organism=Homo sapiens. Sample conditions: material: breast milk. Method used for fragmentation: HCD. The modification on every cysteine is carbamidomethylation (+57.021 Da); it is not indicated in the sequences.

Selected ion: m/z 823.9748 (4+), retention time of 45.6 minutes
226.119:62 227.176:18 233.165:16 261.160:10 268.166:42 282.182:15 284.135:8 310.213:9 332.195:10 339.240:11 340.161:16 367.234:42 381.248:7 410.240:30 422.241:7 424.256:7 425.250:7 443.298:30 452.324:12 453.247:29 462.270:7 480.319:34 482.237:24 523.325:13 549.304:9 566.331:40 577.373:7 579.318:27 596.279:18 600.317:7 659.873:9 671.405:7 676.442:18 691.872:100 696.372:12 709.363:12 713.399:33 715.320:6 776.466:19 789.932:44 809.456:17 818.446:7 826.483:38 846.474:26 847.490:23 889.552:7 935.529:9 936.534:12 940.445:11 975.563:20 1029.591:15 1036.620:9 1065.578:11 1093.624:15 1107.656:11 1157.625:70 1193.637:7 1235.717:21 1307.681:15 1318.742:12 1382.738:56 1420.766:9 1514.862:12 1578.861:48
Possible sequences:
1. FLPQNILPLAQPAVVLPVPQPEIM(+15.99)EVPKAK (confidence 99%)
PTMs: oxidation on M24 | Explained intensity: 77% | Cleavages seen: 15 of 29 | Source protein: Beta-casein (CSN2, P05814) | Protein positions: 76-105 | Species: Homo sapiens | Order not shown by the fragments: F1-L2, P3-Q4, P8-L9, P12-V15, P17-V18, P19-Q20, P21-I23, E25-V26, P27-K30
Fragment annotation: int PQ (226.119) | int IL (227.176) | a2 (233.165) | b2 (261.160) | int PAV (268.166) | int PLA (282.182) | int VLP (310.213) | int PQN (340.161) | int PAVV (367.234) | int PLAQ (410.240) | int PVPQ (422.241) | y4 (443.298) | int LPQN (453.247) | int PAVVL (480.319) | int PQNIL (566.331) | int PAVVLP (577.373) | y10^2+ (579.318) | b5 (600.317) | y12-CH4SO^2+ (659.873) | y6 (671.405) | y12^2+ (691.872) | b6-NH3 (696.372) | b6 (713.399) | y14^2+ (789.932) | b7-NH3 (809.456) | y7 (818.446) | b7 (826.483) | y15^2+ (846.474) | y26^3+ (936.534) | y19^2+ (1029.591) | b9 (1036.620) | y20^2+ (1093.624) | b10 (1107.656) | y10 (1157.625) | b11 (1235.717) | y12-CH4SO (1318.742) | y12 (1382.738) | y14-CH4SO (1514.862) | y14 (1578.861)